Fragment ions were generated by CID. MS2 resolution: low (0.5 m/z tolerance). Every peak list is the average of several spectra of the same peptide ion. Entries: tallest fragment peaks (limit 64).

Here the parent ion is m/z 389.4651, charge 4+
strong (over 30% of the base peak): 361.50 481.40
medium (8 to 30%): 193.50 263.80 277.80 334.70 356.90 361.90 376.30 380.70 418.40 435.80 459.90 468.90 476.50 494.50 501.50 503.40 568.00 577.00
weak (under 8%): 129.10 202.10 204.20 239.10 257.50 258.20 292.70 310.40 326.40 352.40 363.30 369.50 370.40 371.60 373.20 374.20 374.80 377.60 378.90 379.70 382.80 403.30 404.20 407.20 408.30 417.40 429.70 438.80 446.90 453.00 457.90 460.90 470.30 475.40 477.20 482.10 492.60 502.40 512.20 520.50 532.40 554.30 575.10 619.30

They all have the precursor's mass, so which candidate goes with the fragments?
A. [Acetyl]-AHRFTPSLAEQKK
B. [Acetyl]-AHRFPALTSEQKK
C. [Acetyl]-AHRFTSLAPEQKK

Choice B ([Acetyl]-AHRFPALTSEQKK). The number of matched b and y ions is 18 for A, 23 for B and 16 for C.

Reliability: 99%
Ion assignments: 361.50 b6 2+, 481.40 y12 3+, 501.50 y9 2+, 435.80 y11 3+, 277.80 b4 2+, 334.70 y9 3+, 459.90 b8-H2O 2+, 418.40 b7 2+, 568.00 b10-H2O 2+, 503.40 b9-H2O 2+, 577.00 b10 2+, 468.90 b8 2+, 554.30 b4, 407.20 b3, 619.30 y5, 403.30 y3, 532.40 y4